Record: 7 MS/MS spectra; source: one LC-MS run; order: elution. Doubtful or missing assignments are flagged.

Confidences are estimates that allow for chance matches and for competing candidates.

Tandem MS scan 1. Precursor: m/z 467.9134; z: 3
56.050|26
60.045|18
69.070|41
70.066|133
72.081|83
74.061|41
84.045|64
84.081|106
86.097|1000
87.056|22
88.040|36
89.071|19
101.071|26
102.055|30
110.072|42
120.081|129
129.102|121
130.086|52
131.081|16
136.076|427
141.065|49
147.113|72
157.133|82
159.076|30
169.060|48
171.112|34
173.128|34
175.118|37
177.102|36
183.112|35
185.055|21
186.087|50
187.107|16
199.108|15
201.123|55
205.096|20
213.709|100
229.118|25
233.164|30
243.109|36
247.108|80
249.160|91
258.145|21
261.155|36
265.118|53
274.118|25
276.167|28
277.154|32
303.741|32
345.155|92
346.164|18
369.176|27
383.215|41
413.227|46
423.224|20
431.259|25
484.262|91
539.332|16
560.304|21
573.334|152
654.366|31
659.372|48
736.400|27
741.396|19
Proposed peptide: ANGFIGTSGIAHTR [99%]
PTMs: none | Observed mass: 1400.718 Da
Fragment matches: 86.097 imm. L/I, 120.081 imm. F, 484.262 y4, 186.087 b2, 169.060 b2-NH3, 413.227 y3, 110.072 imm. H, 74.061 imm. T, 175.118 y1, 243.109 b3, 654.366 y6, 276.167 y2, 87.056 imm. N, 258.145 int. SGI, 741.396 y7, 60.045 imm. S

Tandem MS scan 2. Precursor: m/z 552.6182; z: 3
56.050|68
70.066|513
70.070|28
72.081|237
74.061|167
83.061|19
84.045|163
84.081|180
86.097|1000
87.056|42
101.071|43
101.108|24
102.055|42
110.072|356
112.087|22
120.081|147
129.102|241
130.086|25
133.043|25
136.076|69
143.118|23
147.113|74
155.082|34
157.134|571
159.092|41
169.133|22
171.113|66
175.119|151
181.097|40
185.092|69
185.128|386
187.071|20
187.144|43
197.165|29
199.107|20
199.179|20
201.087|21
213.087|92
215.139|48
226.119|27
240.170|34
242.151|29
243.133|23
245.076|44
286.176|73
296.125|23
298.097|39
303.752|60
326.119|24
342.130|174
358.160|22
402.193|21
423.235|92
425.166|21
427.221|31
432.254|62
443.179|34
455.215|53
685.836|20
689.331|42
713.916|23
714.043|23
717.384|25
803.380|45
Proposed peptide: ALTPDEILNHEFTR [90%]
PTMs: none | Observed mass: 1654.833 Da
Fragment matches: 86.097 imm. L/I, 157.134 a2, 70.066 imm. P, 185.128 b2, 110.072 imm. H, 342.130 int. PDE, 74.061 imm. T, 84.045 imm. E-H2O, 175.119 y1, 120.081 imm. F, 213.087 int. PD, 423.235 y3, 286.176 b3, 185.092 int. PD-CO, 171.113 int. TP-CO, 455.215 int. PDEI, 215.139 int. LT, 803.380 y6, 245.076 int. DE, 187.144 int. LT-CO, 689.331 y5, 102.055 imm. E, 87.056 imm. N, 181.097 int. TP-H2O, 443.179 int. TPDE, 427.221 int. LTPD, 243.133 int. EI, 112.087 imm. R-NH3, 358.160 int. DEI, 402.193 y6++, 685.836 y11++, 199.107 int. TP

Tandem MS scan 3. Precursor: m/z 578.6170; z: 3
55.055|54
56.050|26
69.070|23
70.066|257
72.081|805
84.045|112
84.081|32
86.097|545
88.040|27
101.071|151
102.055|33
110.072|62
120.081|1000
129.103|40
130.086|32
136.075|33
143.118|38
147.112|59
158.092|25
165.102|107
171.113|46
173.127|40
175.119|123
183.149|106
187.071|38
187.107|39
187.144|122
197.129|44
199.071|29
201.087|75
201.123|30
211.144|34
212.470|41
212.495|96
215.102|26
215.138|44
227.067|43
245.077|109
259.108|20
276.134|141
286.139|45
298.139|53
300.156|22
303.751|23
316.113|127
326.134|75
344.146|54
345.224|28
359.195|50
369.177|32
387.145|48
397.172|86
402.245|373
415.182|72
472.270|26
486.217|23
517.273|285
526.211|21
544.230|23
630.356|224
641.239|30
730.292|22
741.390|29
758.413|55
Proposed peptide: EDVAEDAVFQIDGGLR [99%]
PTMs: none | Observed mass: 1732.829 Da
Fragment matches: 120.081 imm. F, 72.081 imm. V, 86.097 imm. L/I, 402.245 y4, 517.273 y5, 630.356 y6, 101.071 imm. Q, 276.134 int. FQ, 316.113 int. AED, 175.119 y1, 84.045 imm. E-H2O, 245.077 b2, 397.172 b4-H2O, 326.134 b3-H2O, 201.087 int. AE, 415.182 b4, 758.413 y7, 344.146 b3, 171.113 int. VA, 286.139 int. DVA, 227.067 b2-H2O, 187.107 int. DV-CO, 143.118 int. VA-CO, 187.071 int. DA, 102.055 a1, 641.239 b6-H2O, 741.390 y7-NH3, 345.224 y3, 88.040 imm. D, 215.102 int. DV, 158.092 y1-NH3, 544.230 b5, 300.156 int. VAE, 730.292 b7, 526.211 b5-H2O

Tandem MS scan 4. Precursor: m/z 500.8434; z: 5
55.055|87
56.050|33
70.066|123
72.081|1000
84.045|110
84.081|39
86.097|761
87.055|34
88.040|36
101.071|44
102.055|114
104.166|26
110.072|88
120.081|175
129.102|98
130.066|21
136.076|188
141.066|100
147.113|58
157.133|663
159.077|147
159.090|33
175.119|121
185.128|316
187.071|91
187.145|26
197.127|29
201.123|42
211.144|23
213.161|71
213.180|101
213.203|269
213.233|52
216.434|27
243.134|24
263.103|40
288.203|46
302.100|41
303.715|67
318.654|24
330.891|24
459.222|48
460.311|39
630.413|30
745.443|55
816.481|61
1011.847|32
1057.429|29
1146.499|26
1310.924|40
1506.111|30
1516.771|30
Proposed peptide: GEDPYQKVDGVDTPYIGDYAAVK [60%]
Observed mass: 2499.181 Da
Fragment matches: 72.081 imm. V, 86.097 imm. L/I, 136.076 imm. Y, 159.077 a2, 70.066 imm. P, 102.055 imm. E, 84.045 imm. E-H2O, 129.102 y1-H2O, 187.071 b2, 147.113 y1, 459.222 b8++, 101.071 imm. Q, 302.100 b3, 84.081 imm. K-NH3, 88.040 imm. D

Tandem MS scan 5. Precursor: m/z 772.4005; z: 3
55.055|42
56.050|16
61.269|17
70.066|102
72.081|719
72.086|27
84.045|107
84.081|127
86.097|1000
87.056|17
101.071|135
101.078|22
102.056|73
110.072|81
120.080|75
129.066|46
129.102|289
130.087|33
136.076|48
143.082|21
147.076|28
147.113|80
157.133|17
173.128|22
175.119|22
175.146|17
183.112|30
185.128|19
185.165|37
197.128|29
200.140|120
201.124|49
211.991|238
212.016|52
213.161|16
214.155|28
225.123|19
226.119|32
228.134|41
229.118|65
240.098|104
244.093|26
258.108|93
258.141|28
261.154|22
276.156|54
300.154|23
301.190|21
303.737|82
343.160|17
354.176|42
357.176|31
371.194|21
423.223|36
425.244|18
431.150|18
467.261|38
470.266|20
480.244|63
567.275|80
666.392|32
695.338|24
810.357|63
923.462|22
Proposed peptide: KAPQQIAADLVEQIDQSGFEK [99%]
PTMs: none | Observed mass: 2314.180 Da
Fragment matches: 86.097 imm. L/I, 72.081 imm. V, 129.102 y1-H2O, 101.071 imm. Q, 84.081 imm. K-NH3, 200.140 b2, 84.045 imm. E-H2O, 240.098 int. EQ-H2O, 70.066 imm. P, 258.108 int. EQ, 147.113 y1, 567.275 y5, 120.080 imm. F, 102.056 imm. E, 229.118 int. DL, 810.357 y7, 480.244 y4, 276.156 y2, 201.124 int. DL-CO, 354.176 int. PQQ, 467.261 int. PQQI, 185.165 int. LV-CO, 423.223 y3, 130.087 y1-NH3, 226.119 int. PQ, 666.392 b6, 357.176 int. VEQ, 183.112 b2-NH3, 258.141 y2-H2O, 244.093 int. DQ, 695.338 y6, 300.154 int. ADL, 923.462 y8, 143.082 int. AA, 371.194 int. EQI, 185.128 int. IA, 425.244 b4, 157.133 int. IA-CO, 213.161 int. LV

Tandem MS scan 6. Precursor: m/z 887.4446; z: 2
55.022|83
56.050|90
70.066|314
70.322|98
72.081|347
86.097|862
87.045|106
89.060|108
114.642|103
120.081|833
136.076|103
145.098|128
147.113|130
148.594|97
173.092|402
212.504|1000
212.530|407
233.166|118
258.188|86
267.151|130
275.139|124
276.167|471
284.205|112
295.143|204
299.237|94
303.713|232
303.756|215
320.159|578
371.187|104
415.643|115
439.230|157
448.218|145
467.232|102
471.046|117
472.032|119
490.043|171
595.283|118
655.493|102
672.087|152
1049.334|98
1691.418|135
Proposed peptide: TAFFLSGNLVEFGDTR [90%]
PTMs: none | Observed mass: 1772.875 Da
Fragment matches: 86.097 imm. L/I, 120.081 imm. F, 320.159 b3, 276.167 y2, 173.092 b2, 72.081 imm. V, 295.143 int. FF, 448.218 y4, 267.151 int. FF-CO, 145.098 a2, 595.283 y5, 467.232 b4

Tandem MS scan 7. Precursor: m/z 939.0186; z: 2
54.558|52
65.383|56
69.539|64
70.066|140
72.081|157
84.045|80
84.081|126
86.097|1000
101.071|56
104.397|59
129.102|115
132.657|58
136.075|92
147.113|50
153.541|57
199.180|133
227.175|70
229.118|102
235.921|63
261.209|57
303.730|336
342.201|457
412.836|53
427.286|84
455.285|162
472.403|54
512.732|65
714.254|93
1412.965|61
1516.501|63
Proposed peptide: LDLIIVSDQLLTGFDSK [90%]
PTMs: none | Observed mass: 1876.023 Da
Fragment matches: 86.097 imm. L/I, 342.201 b3, 455.285 b4, 72.081 imm. V, 199.180 int. LI-CO, 84.081 imm. K-NH3, 129.102 y1-H2O, 229.118 b2, 84.045 imm. Q-NH3, 227.175 int. LI, 101.071 imm. Q, 147.113 y1

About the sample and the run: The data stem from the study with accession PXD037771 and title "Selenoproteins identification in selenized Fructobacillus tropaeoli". The sample under study is from Fructobacillus tropaeoli. Experimental condition: strain: CRL 2034; material: cell-free extract; medium: MRSf; time: 24 h growth; extract: size-exclusion chromatography selenium peak fraction, trypsin digest. Protein digestion was performed with trypsin. Instrument = Q Exactive HF; fragmentation = HCD.